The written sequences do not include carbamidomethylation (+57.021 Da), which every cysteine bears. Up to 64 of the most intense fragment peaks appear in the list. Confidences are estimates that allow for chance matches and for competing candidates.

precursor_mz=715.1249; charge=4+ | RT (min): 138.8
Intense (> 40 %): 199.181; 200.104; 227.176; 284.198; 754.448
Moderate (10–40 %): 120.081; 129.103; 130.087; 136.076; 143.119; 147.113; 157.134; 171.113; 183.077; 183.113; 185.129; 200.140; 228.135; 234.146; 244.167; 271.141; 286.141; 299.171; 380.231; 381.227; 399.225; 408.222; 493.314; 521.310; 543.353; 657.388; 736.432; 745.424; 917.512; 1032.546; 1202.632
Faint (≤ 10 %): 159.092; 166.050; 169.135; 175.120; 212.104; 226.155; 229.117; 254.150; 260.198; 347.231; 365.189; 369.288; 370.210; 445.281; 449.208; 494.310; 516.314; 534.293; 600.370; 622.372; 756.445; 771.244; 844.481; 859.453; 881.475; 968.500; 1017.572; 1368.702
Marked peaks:
200.10,b2+
271.14,b3+
244.17,y2+
129.10,y1-H2O+
147.11,y1+
183.08,b2-NH3+
381.23,y3+
130.09,y1-NH3+
968.50,y8+
1368.70,y11+
622.37,y5+
226.16,y2-H2O+
494.31,y4+
370.21,b4+
159.09,imm(W)
881.48,y7+
Best hit: AQAVQVATEGAVNHLWTISCVQLHPK, probability 90%
Chemical formula: C126H201N37O37S
Calculated mass: 2856.4705 Da
Precursor mass error: +0.0 ppm
Intensity explained: 22%
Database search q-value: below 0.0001
From protein: Glucosamine-6-phosphate deaminase (nagB, B4ESJ0)
Position in protein: 209-234
Protein's organism: Proteus mirabilis
Residues the ladder does not order: A1-Q2, Q5-L15, W16-I18, C20-V21
Probably mixed in: LLGLDYPGGPVLSK (2+), giving b2+ 227.18, y2+ 234.15, b3+ 284.20, y3+ 347.23, y5+ 543.35, y6+ 600.37, y8+ 754.45, y9+ 917.51, y10+ 1032.55

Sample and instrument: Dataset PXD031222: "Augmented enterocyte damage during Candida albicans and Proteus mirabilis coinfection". Species in the dataset: Candida albicans and Proteus mirabilis HI4320. Sample details: strain: HI4320; medium: KBM cell culture medium; treatment: none (unconditioned medium); time: 5 h. The peptides result from digestion with trypsin. Mass spectrometer: Q Exactive HF.